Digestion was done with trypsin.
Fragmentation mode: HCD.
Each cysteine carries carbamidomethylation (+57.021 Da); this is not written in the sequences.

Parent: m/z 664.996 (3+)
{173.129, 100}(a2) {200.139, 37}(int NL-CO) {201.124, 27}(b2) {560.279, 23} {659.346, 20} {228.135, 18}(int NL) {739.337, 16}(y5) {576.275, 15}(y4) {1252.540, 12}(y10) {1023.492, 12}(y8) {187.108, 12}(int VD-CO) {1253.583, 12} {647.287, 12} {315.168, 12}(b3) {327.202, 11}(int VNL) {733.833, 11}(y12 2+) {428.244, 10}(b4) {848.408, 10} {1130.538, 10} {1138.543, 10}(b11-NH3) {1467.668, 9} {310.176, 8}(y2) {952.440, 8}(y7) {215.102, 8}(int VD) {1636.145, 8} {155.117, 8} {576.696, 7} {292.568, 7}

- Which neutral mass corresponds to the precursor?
  Applying (m/z − 1.00728) × 3 yields 1991.966 Da.

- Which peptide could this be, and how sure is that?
  TVNLVDVNDANVYHEYK
Probability correct: 99%

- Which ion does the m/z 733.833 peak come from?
  The peak at m/z 733.833 is y12 2+: the last 12 residues (DVNDANVYHEYK), charge 2+.

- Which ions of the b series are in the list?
  b2, b3 and b4.

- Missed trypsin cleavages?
  There are none.